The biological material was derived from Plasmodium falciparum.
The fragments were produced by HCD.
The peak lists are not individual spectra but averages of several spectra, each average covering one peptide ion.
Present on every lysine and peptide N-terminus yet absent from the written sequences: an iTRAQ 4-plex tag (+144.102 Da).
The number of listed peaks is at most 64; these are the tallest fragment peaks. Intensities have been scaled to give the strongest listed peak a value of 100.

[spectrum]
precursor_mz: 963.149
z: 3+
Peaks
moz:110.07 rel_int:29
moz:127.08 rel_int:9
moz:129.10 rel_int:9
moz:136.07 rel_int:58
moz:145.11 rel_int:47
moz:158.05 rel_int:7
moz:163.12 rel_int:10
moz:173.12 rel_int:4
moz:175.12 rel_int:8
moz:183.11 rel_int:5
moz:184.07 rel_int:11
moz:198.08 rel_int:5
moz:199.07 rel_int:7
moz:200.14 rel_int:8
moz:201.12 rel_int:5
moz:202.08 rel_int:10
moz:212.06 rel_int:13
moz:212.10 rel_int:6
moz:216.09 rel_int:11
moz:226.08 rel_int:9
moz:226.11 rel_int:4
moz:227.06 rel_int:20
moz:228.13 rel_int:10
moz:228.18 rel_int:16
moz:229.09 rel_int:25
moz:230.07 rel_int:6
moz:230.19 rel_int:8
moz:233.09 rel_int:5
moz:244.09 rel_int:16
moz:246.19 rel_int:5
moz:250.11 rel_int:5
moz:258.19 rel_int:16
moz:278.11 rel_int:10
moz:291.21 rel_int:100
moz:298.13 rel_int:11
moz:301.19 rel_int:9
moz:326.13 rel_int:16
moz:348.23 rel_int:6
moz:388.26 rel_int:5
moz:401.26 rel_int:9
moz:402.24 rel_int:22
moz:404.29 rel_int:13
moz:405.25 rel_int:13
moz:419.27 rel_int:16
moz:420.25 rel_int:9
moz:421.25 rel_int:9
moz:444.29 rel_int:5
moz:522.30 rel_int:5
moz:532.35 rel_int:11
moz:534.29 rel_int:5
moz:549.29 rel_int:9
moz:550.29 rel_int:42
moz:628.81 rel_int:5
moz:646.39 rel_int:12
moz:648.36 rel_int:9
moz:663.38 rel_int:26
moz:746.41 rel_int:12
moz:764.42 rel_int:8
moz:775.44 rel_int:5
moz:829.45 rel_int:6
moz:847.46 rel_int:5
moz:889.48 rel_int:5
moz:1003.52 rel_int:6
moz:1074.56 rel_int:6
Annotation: 291.21 y1 +K, 419.27 y2 +Q, 532.35 y3 +L, 646.39 y4 +N, 775.44 y5 +E, 889.48 y6 +N, 1003.52 y7 +N, 1074.56 y8 +A, 258.19 b1 +I, 421.25 b2 +Y, 550.29 b3 +E, 663.38 b4 +L, 764.42 b5 +T, 401.26 y2-H2O, 402.24 y2-NH3, 746.41 b5-H2O, 847.46 b6-H2O, 230.19 a1, 522.30 a3, 173.12 int. SL-CO, 183.11 int. SL-H2O, 184.07 int. NS-H2O, 198.08 int. TN-H2O, 200.14 int. LN-CO, 201.12 int. SL, 202.08 int. NS, 216.09 int. TN, 226.08 int. NE-H2O, 228.13 int. LN, 229.09 int. NN, 244.09 int. NE, 250.11 int. NY-CO, 278.11 int. NY, 136.07 immonium Y, 145.11 whole tag
Call: IYELTTNNYNSLNEANNENLQK (very strong)
Modified residues: only the fixed ones
Calculated mass: 2886.4239 Da
Intensity explained: 67%
Stretches of unproven order: T6-E14